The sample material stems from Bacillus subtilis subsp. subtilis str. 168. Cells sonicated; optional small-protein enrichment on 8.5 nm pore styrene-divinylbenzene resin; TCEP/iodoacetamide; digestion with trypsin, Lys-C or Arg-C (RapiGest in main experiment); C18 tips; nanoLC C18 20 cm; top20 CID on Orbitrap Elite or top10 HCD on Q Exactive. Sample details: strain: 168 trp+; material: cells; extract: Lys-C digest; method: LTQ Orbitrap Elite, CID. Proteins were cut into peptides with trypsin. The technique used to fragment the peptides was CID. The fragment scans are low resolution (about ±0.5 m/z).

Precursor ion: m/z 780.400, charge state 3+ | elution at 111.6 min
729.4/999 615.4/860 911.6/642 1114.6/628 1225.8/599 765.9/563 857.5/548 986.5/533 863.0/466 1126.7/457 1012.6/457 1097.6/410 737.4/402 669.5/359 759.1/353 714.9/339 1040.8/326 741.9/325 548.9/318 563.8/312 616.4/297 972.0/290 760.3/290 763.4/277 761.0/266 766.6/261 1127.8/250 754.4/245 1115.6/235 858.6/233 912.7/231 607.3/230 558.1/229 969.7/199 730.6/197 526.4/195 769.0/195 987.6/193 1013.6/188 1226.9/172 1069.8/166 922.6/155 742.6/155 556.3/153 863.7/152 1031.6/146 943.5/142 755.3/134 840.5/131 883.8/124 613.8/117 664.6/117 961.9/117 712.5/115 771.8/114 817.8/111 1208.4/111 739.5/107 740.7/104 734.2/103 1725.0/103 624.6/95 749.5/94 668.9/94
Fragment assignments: {"y5": 615.4, "y6 +N": 729.4, "y7 +Q": 857.5, "y8 +E": 986.5, "y9 +Q": 1114.6, "y10²⁺ +V": 607.3, "y12²⁺ +GG": 664.6, "y13²⁺ +T": 714.9, "b4": 556.3, "b5 +L": 669.5, "b8 +IET": 1012.6, "b10 +GG": 1126.7, "b10²⁺": 563.8, "b11 +V": 1225.8, "b11²⁺": 613.8, "b13²⁺ +QE": 741.9, "b15 +QN": 1725.0, "b15²⁺": 863.0, "b18²⁺ +PEE": 1040.8, "y7-NH3": 840.5, "b18-H2O²⁺": 1031.6, "b7 or b16²⁺": 911.6, "y5 M+1": 616.4, "y6 M+1": 730.6, "y7 M+1": 858.6, "y8 M+1": 987.6, "b8 M+1": 1013.6, "y9 M+1": 1115.6, "b10 M+1": 1127.8, "b11 M+1": 1226.9}
Sequences that fit:
1) [Carbamyl]-DIQRLIETGGVQEQNPEELK: about even
Measured neutral mass: 2338.178 Da